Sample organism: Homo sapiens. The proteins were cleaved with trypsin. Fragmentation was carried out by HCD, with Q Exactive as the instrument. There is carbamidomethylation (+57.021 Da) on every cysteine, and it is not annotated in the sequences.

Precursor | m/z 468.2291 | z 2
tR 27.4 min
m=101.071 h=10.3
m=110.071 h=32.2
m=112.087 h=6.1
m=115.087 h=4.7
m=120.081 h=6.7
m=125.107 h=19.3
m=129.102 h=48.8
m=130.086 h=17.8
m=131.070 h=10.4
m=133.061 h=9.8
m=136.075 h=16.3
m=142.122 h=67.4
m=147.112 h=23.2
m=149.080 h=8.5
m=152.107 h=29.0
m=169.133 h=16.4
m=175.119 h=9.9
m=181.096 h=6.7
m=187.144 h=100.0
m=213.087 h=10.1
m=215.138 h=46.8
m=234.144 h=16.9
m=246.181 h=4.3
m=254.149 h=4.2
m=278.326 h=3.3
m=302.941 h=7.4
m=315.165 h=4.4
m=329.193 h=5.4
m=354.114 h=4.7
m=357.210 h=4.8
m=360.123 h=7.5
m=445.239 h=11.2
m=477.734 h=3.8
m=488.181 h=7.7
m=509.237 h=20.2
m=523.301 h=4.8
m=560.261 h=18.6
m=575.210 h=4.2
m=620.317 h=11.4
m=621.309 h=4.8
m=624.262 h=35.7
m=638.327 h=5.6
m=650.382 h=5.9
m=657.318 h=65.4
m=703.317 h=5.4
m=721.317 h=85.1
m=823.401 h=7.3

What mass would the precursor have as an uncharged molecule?
934.444 Da, found by subtracting 1.00728 from the m/z and multiplying the difference by 2.

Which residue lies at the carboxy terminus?
K = lysine.

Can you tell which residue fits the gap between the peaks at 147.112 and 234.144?
gap=87.032; residue=serine (S); residue mass=87.032

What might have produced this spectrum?
LTPDM(ox)QSK
ID confidence: 0.99

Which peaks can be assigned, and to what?
101.07 Imm-Q | 129.10 y1-H2O | 130.09 y1-NH3 | 147.11 y1 | 187.14 a2 | 213.09 int(PD) | 215.14 b2 | 234.14 y2 | 360.12 int(PDM(ox)) | 445.24 y4-CH4SO | 488.18 int(PDM(ox)Q) | 509.24 y4 | 575.21 int(PDM(ox)QS) | 624.26 y5 | 657.32 y6-CH4SO | 721.32 y6

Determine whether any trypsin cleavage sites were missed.
It has none.

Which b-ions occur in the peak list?
b2.

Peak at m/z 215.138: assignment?
You are looking at b2 at m/z 215.138, which corresponds to the first 2 residues (LT), charge 1+.

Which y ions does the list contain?
y1, y2, y4, y5 and y6.